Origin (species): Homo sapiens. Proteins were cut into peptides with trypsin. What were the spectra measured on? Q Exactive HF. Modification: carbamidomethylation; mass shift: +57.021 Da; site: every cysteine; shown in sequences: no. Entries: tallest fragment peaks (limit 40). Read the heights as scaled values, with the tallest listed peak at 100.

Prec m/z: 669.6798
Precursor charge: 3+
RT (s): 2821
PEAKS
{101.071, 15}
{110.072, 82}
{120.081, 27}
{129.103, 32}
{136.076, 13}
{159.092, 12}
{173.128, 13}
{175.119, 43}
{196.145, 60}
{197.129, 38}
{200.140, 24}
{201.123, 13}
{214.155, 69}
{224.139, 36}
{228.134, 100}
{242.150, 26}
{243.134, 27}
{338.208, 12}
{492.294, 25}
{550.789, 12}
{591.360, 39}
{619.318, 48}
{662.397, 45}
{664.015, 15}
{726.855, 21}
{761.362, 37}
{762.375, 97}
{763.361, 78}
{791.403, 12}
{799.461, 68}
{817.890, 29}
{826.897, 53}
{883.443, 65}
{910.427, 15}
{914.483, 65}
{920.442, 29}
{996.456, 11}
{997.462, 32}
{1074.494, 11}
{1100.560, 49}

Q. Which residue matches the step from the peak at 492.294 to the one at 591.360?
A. For a gap of 99.066, the match is valine (V), with residue mass 99.068.

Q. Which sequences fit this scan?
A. QLLEASQHWDHAVFVAR
Match confidence: very strong, 99%
Competing matches: none in contention

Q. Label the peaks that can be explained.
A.
mz,ion
762.38,y13^2
110.07,Imm-H
214.16,a2
799.46,y7
883.44,y15^2
914.48,y8
826.90,y14^2
1100.56,y9
619.32,y10^2
662.40,y6
175.12,y1
591.36,y5
224.14,b2-H2O
817.89,y14-H2O^2
243.13,internal LE
120.08,Imm-F
242.15,b2
492.29,y4
726.86,y12^2
101.07,a1
159.09,Imm-W
550.79,y9^2
338.21,b3-NH3

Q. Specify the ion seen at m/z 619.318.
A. Identity of m/z 619.318: y10^2 - the last 10 residues (HWDHAVFVAR), charge 2+.